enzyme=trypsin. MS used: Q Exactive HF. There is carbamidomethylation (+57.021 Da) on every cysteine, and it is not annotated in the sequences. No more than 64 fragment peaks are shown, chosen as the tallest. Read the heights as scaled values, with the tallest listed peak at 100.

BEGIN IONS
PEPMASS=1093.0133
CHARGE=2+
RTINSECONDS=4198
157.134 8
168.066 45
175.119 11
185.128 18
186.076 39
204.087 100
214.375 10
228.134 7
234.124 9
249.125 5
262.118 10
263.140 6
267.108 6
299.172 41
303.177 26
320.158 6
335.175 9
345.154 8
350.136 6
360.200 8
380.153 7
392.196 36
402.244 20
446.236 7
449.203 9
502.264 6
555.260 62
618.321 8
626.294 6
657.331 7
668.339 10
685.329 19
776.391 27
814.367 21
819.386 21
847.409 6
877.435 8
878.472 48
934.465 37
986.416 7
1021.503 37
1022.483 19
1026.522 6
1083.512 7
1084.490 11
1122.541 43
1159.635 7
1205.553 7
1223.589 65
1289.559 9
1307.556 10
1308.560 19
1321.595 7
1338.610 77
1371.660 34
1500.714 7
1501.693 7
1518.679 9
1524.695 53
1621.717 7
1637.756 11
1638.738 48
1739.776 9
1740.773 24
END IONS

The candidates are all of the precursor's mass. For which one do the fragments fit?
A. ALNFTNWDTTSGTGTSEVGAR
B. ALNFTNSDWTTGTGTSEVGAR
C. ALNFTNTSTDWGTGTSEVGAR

A, i.e. ALNFTNWDTTSGTGTSEVGAR. Matched b and y ions: 18 for A, 14 for B and 14 for C.

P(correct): 99%
Identified fragments:
157.134 a2
175.119 y1
185.128 b2
228.134 internal LN
234.124 internal NF-CO
249.125 internal FT
262.118 internal NF
299.172 b3
303.177 y3
402.244 y4
446.236 b4
618.321 y6
776.391 y8
847.409 b7
877.435 y9
934.465 y10
1021.503 y11
1084.490 prec-NH3++
1122.541 y12
1223.589 y13
1321.595 y14-NH3
1338.610 y14
1524.695 y15
1621.717 y16-NH3
1638.738 y16
1739.776 y17